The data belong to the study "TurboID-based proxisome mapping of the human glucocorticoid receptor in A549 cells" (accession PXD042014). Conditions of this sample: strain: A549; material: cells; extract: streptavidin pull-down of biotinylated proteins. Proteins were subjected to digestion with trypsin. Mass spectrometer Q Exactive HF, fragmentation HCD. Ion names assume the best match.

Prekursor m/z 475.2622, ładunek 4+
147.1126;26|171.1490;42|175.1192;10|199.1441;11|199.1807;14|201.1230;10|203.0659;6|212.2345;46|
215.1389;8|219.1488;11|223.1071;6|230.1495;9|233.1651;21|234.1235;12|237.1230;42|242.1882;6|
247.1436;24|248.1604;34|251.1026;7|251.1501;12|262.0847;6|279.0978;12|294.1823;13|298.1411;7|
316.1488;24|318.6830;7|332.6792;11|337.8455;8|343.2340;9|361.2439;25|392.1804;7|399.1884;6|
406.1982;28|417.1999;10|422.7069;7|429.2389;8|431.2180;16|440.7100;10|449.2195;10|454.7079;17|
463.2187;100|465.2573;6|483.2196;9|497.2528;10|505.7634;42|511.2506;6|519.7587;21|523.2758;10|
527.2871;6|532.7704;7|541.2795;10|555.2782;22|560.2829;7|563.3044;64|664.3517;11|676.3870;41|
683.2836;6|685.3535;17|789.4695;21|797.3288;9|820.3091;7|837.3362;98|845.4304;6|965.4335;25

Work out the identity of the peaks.
147.1126 = y1 | 248.1604 = y2 | 361.2439 = y3 | 563.3044 = y5 | 676.3870 = y6 | 789.4695 = y7 | 664.3517 = b7 | 332.6792 = b7^2+ | 406.1982 = b8^2+ | 463.2187 = b9^2+ | 519.7587 = b10^2+ | 555.2782 = b11^2+ | 230.1495 = y2-18 | 343.2340 = y3-18 | 454.7079 = b9-17^2+ | 511.2506 = b10-17^2+ | 298.1411 = int. LSD-18 | 316.1488 = int. LSD | 417.1999 = int. SDLT

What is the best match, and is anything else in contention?
KNGGLGHM[Oxidation]NIALLSDLTK
Assignment confidence: 99%

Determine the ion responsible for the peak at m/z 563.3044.
The m/z 563.3044 peak is y5, meaning the last 5 residues (SDLTK), charge 1+.